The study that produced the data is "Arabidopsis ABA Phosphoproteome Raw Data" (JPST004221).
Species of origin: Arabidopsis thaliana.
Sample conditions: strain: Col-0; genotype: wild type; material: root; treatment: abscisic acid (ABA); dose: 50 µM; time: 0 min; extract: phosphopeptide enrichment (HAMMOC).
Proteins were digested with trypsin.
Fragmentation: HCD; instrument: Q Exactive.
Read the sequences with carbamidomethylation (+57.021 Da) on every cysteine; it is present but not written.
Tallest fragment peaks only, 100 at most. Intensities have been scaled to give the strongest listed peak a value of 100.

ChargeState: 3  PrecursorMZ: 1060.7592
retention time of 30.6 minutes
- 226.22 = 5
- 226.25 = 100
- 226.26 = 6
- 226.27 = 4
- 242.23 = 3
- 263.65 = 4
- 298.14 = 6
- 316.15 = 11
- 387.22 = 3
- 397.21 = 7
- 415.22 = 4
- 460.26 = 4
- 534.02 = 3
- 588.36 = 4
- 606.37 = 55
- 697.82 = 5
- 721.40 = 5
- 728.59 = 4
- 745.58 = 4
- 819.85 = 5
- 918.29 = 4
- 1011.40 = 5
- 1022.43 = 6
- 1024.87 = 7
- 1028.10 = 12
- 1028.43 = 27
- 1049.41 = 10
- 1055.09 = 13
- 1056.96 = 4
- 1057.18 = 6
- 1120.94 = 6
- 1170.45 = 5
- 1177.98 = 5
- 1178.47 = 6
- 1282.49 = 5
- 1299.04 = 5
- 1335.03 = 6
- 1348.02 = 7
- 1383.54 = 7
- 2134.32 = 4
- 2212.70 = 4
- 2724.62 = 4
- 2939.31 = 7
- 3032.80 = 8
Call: LDSVANQNGS[Phospho]AM[Oxidation]EEDEGDEEQDDPPHKK (high, 90%)
Formula: C123H191N36O59PS
Theoretical neutral mass: 3179.2510 Da
Share of listed intensity explained: 49%
Cleavages seen: 8 of 27
Order not fixed by the main ion series: L1-S3, N6-A11, M12-E14, D15-E16, G17-D22, P24-K28
Assignments: {"298.14": "b3-18", "316.15": "b3", "387.22": "a4", "397.21": "b4-18", "415.22": "b4", "606.37": "y5", "697.82": "y12(2+)", "721.40": "y6", "819.85": "y14(2+)", "1022.43": "y17(2+)", "1028.10": "prec-98(3+)", "1028.43": "prec-98(3+)+i", "1049.41": "b10-17", "1055.09": "prec-17(3+)", "1120.94": "y20-98(2+)", "1177.98": "y21-98(2+)", "1282.49": "y22-17(2+)", "1299.04": "y23-98(2+)", "1348.02": "y23(2+)", "1383.54": "y24(2+)"}